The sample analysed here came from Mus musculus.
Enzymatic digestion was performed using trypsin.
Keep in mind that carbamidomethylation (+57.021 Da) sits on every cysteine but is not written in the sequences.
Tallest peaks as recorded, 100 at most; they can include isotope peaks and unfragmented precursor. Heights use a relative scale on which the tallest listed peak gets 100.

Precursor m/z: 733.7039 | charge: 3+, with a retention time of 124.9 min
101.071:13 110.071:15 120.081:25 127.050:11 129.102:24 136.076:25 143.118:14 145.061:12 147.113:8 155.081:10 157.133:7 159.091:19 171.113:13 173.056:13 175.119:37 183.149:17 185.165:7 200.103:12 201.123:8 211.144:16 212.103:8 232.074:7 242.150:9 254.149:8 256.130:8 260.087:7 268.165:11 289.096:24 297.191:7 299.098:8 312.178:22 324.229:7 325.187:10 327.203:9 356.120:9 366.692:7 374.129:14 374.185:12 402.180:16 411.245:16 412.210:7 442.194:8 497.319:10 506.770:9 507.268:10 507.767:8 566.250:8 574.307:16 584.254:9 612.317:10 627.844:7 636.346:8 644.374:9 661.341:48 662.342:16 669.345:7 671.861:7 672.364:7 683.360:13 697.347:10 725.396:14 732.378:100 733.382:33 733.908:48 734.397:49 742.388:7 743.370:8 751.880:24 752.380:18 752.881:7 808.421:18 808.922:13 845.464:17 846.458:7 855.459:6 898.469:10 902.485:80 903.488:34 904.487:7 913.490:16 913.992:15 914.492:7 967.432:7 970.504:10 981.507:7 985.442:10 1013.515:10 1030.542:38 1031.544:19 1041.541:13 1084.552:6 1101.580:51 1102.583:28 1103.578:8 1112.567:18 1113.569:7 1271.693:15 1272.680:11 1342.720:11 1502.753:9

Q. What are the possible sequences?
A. GDSGGPLLCAGIAQGIASYVHR - almost certain

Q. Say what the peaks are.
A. 175.119 y1 | 312.178 y2 | 411.245 y3 | 574.307 y4 | 661.341 y5 | 366.692 y6 2+ | 845.464 y7 | 902.485 y8 | 1030.542 y9 | 1101.580 y10 | 1271.693 y12 | 636.346 y12 2+ | 1342.720 y13 | 671.861 y13 2+ | 1502.753 y14 | 751.880 y14 2+ | 808.421 y15 2+ | 913.490 y17 2+ | 970.504 y19 2+ | 173.056 b2 | 260.087 b3 | 374.129 b5 | 697.347 b8 | 985.442 b11 | 1013.515 y9-NH3 | 506.770 y9-H2O 2+ | 1084.552 y10-NH3 | 743.370 y14-NH3 2+ | 299.098 b4-H2O | 356.120 b5-H2O | 967.432 b11-H2O | 145.061 a2 | 143.118 int. GI-CO | 155.081 int. GP | 171.113 int. GI | 183.149 int. PL-CO | 200.103 int. AQ | 211.144 int. PL | 212.103 int. GGP | 232.074 int. CA | 242.150 int. AGI | 268.165 int. GPL | 289.096 int. CAG | 324.229 int. PLL | 325.187 int. GGPL | 402.180 int. LCAG | 612.317 int. PLLCAG | 101.071 Imm-Q | 110.071 Imm-H | 136.076 Imm-Y | 507.268 y9-H2O 2+ isotope | 507.767 y9-H2O 2+ 2nd isotope | 662.342 y5 isotope | 672.364 y13 2+ isotope | 752.380 y14 2+ isotope | 752.881 y14 2+ 2nd isotope | 808.922 y15 2+ isotope | 903.488 y8 isotope | 904.487 y8 2nd isotope | 913.992 y17 2+ isotope | 914.492 y17 2+ 2nd isotope | 1031.544 y9 isotope | 1102.583 y10 isotope | 1103.578 y10 2nd isotope

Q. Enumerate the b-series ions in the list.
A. b2, b3, b5, b8 and b11.

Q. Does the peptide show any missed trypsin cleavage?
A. None.

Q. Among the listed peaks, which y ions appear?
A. y1, y2, y3, y4, y5, y6, y7, y8, y9, y10, y12, y13, y14, y15, y17 and y19.

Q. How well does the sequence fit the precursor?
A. Taking 733.7040 as the calculated m/z, the error equals -0.2 ppm.